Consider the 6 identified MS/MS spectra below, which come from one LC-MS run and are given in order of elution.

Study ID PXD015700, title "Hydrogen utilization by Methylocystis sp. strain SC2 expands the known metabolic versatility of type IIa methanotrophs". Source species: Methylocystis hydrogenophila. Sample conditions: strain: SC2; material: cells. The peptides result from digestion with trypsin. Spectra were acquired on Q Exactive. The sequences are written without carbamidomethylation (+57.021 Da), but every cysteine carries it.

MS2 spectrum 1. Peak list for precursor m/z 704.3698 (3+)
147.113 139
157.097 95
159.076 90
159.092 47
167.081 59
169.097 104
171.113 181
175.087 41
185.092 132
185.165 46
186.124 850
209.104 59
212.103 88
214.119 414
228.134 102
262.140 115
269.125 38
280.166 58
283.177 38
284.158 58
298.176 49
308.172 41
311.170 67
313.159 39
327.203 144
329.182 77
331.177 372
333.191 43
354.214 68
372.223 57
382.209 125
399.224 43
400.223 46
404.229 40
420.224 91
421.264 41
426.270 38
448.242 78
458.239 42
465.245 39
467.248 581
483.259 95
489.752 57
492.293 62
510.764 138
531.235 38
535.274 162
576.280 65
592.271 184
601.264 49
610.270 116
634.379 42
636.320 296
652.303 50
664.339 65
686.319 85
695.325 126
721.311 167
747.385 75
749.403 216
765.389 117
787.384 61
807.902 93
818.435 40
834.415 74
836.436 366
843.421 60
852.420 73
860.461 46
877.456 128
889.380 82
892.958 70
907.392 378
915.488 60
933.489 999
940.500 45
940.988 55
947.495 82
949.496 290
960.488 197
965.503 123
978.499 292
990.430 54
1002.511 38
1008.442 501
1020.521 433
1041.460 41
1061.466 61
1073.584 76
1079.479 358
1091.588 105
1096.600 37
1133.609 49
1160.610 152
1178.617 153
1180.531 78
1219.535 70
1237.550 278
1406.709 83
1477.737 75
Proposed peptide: NVIVAHAGDTLSPSLTSSVDK, 99%
Fragment matches: 933.489 y_9, 186.124 a_2, 467.248 y_9^2, 1020.521 y_10, 214.119 b_2, 836.436 y_8, 636.320 y_6, 978.499 b_10, 949.496 y_19^2, 749.403 y_7, 960.488 b_10-18, 171.113 internal VA, 535.274 y_5, 1178.617 b_12, 1160.610 b_12-18, 327.203 b_3, 147.113 y_1, 510.764 y_10^2, 185.092 internal SP, 877.456 b_9, 262.140 y_2, 1091.588 b_11, 157.097 internal SP-28, 807.902 y_16^2, 1406.709 y_14, 448.242 y_4, 1477.737 y_15, 834.415 y_17-18^2, 892.958 y_18^2, 843.421 y_17^2, 209.104 internal AH, 167.081 internal SP-18, 280.166 internal LSP-18, 489.752 b_10^2, 940.988 y_19-17^2, 298.176 internal LSP, 1133.609 y_11, 940.500 y_19-18^2, 399.224 internal TLSP, 458.239 y_9-18^2, 308.172 internal VAH, 1002.511 y_10-18, 426.270 b_4

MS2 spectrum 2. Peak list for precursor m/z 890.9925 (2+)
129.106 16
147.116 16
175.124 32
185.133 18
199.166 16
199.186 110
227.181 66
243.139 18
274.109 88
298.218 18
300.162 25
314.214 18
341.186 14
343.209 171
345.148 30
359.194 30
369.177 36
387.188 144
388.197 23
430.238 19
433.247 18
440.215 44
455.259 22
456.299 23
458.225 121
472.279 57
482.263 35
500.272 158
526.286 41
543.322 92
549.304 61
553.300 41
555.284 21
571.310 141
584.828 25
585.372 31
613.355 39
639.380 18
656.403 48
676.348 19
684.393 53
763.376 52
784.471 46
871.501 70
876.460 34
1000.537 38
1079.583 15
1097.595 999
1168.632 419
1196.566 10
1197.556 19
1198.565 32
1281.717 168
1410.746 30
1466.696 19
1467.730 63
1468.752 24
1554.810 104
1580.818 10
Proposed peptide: LISGEIAPESGAISIPAR, 99%
Fragment matches: 1097.595 y_11, 1168.632 y_12, 343.209 y_3, 1281.717 y_13, 500.272 b_5, 387.188 internal ISGE, 1554.810 y_16, 543.322 y_5, 871.501 y_9, 549.304 y_11^2, 472.279 a_5, 684.393 b_7, 656.403 y_6, 784.471 y_8, 613.355 b_6, 1000.537 y_10, 482.263 b_5-18, 1410.746 y_14, 639.380 y_6-17, 1079.583 y_11-18

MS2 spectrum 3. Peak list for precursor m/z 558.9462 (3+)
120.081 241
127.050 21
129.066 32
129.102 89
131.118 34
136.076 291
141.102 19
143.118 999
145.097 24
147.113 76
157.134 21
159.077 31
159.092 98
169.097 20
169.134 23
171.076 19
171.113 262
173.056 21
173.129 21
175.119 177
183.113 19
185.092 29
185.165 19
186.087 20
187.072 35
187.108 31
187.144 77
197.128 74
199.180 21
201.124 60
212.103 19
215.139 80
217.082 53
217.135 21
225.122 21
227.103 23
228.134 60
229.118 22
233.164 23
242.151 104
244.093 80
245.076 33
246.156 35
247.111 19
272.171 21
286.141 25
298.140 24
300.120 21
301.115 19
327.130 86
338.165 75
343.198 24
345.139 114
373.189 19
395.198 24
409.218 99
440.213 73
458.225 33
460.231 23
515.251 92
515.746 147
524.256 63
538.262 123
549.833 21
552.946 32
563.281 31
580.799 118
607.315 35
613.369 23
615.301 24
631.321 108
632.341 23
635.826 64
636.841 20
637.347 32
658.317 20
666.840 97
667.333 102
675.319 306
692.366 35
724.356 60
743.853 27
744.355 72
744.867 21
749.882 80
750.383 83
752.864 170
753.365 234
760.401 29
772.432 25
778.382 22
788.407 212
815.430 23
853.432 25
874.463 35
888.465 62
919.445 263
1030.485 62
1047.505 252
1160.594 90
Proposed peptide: GLGDATLQMLHEYAR, 99%
Fragment matches: 143.118 a_2, 675.319 y_5, 136.076 imm Y, 919.445 y_7, 171.113 b_2, 1047.505 y_8, 753.365 y_13^2 iso1, 788.407 y_6, 175.119 y_1, 752.864 y_13^2, 515.746 y_8-17^2, 538.262 y_4, 580.799 y_9^2, 345.139 internal GDAT, 631.321 y_10^2, 242.151 internal LQ, 409.218 y_3, 666.840 y_11^2, 515.251 b_6, 1160.594 y_9, 244.093 internal GDA, 215.139 internal TL, 187.144 internal TL-28, 338.165 y_5^2, 197.128 internal TL-18, 744.355 y_13-17^2, 524.256 y_8^2, 1030.485 y_8-17, 228.134 b_3, 724.356 y_12^2, 187.072 internal DA, 246.156 y_2, 552.946 p-18^3, 159.077 internal DA-28, 743.853 y_13-18^2, 286.141 internal LGD, 343.198 internal TLQ, 460.231 y_7^2, 173.056 internal GD, 373.189 internal LQM

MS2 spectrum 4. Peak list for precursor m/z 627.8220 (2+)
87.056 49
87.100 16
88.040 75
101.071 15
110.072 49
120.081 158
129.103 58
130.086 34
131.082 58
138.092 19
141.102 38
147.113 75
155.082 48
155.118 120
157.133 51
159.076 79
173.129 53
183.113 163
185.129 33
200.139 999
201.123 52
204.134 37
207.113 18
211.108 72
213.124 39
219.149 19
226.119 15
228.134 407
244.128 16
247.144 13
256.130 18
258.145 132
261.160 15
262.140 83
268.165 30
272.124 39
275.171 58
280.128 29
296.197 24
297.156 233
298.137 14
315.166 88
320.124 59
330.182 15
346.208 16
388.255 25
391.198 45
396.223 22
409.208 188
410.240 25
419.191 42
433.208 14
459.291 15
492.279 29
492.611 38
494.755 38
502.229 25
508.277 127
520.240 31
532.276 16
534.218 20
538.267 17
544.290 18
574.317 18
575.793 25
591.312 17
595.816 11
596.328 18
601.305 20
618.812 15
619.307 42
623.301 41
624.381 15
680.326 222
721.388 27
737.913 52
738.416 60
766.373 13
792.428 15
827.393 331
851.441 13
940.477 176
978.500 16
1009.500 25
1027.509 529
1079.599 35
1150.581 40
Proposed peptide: NLSLFGDVFDK, 99%
Fragment matches: 200.139 a_2, 1027.509 y_9, 228.134 b_2, 827.393 y_7, 297.156 b_3-18, 680.326 y_6, 409.208 y_3, 940.477 y_8, 183.113 internal LS-18, 120.081 imm F, 508.277 y_4, 315.166 b_3, 262.140 y_2, 147.113 y_1, 88.040 imm D, 211.108 b_2-17, 320.124 internal FGD, 129.103 y_1-18, 173.129 internal LS-28, 201.123 internal LS, 87.056 a_1, 391.198 y_3-18, 619.307 p-17^2, 419.191 internal FGDV, 623.301 y_5, 272.124 internal GDV, 130.086 y_1-17, 1009.500 y_9-18, 410.240 b_4-18, 219.149 internal VF-28, 244.128 y_2-18, 261.160 internal LF, 618.812 p-18^2, 433.208 internal LFGD, 298.137 b_3-17, 247.144 internal VF

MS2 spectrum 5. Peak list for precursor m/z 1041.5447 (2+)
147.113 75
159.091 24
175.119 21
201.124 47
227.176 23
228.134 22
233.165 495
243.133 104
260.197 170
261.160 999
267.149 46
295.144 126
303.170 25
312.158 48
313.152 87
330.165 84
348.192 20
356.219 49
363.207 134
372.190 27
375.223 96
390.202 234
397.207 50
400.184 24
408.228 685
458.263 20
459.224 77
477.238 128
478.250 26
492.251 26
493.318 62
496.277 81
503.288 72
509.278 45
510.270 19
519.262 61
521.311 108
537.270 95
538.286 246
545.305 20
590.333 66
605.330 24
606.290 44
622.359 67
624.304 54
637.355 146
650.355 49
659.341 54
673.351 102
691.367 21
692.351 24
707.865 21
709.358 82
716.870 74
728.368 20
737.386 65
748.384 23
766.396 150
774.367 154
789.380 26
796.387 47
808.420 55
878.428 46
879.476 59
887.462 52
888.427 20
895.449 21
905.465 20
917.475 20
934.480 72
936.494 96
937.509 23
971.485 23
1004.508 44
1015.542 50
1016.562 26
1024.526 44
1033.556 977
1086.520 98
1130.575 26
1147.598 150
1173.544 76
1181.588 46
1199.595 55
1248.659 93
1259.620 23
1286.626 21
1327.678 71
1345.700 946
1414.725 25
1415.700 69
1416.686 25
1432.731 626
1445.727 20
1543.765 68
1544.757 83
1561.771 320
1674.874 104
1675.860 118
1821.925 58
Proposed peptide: LFFLESPTNPGLEVYDLK, 99%
Fragment matches: 261.160 b_2, 1033.556 y_9, 1345.700 y_12, 408.228 b_3, 1432.731 y_13, 233.165 a_2, 1561.771 y_14, 538.286 y_4, 390.202 internal FLE, 260.197 y_2, 1147.598 y_10, 766.396 y_6, 637.355 y_5, 477.238 internal FLES, 295.144 internal FF, 521.311 b_4, 243.133 internal LE, 673.351 y_12^2, 936.494 y_8, 375.223 y_3, 537.270 internal FFLE, 313.152 internal PTN, 330.165 internal LES, 1544.757 y_14-17, 496.277 internal PGLEV, 147.113 y_1, 716.870 y_13^2, 1327.678 y_12-18, 1415.700 y_13-17, 1543.765 y_14-18, 622.359 a_5, 737.386 b_6, 493.318 a_4, 879.476 y_7, 1821.925 y_16, 659.341 internal PGLEVY, 1015.542 y_9-18, 397.207 internal PGLE, 650.355 b_5, 312.158 internal LES-18, 267.149 internal FF-28, 372.190 internal FLE-18, 1130.575 y_10-17, 1414.725 y_13-18, 400.184 internal SPTN, 748.384 y_6-18, 707.865 y_13-18^2, 1445.727 b_13, 917.475 b_8-18

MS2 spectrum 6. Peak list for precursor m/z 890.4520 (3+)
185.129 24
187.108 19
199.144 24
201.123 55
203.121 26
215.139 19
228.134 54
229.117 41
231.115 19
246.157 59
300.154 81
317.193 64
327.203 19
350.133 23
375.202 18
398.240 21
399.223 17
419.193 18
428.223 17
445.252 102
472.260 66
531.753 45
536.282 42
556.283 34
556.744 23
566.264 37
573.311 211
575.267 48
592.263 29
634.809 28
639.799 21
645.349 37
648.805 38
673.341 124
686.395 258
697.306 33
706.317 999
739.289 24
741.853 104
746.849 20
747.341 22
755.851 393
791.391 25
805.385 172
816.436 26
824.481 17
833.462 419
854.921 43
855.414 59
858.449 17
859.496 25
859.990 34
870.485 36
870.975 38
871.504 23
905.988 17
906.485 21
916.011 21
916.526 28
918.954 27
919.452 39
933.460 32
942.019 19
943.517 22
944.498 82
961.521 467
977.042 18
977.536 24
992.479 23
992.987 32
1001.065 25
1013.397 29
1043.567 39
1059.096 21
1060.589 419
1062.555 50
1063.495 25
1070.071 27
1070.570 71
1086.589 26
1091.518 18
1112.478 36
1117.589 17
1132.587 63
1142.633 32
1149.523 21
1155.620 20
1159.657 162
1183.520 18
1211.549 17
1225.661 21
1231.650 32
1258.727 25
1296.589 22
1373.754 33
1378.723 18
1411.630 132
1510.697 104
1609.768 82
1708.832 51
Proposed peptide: DLAVHHPYESFDVVVQFLQQAAR, 99%
Fragment matches: 706.317 b_12^2, 961.521 y_8, 1060.589 y_9, 833.462 y_7, 755.851 b_13^2, 686.395 y_6, 573.311 y_5, 805.385 b_14^2, 1159.657 y_10, 1411.630 b_12, 673.341 b_6, 1510.697 b_13, 445.252 y_4, 1609.768 b_14, 944.498 y_8-17, 300.154 b_3, 317.193 y_3, 246.157 y_2, 201.123 a_2, 228.134 internal VQ, 1708.832 b_15, 575.267 b_10^2, 531.753 b_9^2, 854.921 b_15^2, 536.282 b_5, 229.117 b_2, 1043.567 y_9-17, 919.452 b_16^2 iso1, 648.805 b_11^2, 645.349 a_6, 566.264 b_10-18^2, 556.283 y_5-17, 697.306 b_12-18^2, 1373.754 y_12, 992.987 b_17^2 iso1, 933.460 b_8, 1142.633 y_10-17, 918.954 b_16^2, 816.436 y_7-17, 1258.727 y_11, 739.289 internal PYESFD, 185.129 internal LA, 199.144 internal VV, 350.133 internal SFD, 992.479 b_17^2, 1296.589 b_11, 1149.523 b_10, 639.799 b_11-18^2, 746.849 b_13-18^2, 327.203 internal VVQ, 375.202 internal VQF, 428.223 y_4-17, 399.223 b_4